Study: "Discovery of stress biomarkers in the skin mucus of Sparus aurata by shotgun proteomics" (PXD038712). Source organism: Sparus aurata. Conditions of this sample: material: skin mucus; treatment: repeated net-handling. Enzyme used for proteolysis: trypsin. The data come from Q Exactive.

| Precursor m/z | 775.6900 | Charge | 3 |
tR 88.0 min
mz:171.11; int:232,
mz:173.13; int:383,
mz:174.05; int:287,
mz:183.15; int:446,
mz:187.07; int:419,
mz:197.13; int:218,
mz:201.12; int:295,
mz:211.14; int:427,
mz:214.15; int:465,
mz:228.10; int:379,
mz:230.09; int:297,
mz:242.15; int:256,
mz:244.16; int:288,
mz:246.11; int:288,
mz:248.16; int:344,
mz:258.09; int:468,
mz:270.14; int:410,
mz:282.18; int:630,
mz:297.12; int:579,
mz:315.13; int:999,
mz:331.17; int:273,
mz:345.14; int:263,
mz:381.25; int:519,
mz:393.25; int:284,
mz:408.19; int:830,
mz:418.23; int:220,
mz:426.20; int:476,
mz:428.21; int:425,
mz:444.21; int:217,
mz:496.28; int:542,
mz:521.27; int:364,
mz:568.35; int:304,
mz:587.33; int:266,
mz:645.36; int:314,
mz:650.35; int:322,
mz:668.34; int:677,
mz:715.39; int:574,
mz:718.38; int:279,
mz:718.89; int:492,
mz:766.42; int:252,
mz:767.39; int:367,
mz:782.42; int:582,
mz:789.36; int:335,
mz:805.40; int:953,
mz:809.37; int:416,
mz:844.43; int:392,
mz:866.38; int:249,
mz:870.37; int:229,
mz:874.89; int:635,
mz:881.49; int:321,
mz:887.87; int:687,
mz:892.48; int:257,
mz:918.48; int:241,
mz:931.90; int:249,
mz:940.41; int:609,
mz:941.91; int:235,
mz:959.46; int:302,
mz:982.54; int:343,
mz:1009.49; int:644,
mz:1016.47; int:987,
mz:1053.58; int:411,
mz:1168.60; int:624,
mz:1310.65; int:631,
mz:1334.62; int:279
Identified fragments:
mz,ion
248.16,y2
408.19,y3
521.27,y4
668.34,y5
805.40,y6
918.48,y7
1334.62,y10
789.36,y13²⁺
874.89,y15²⁺
940.41,y16²⁺
246.11,b3
866.38,y15-NH3²⁺
931.90,y16-NH3²⁺
228.10,b3-H2O
315.13,b4-H2O
428.21,b5-H2O
Interpretation: SASSIMGNGGEC(cam)QQIHFIC(cam)TK - 45% or SASSLMGNGGEC(cam)QQIHFIC(cam)TK - 45%
The sequence fits with Ile and with Leu.
Precursor neutral mass: 2324.048 Da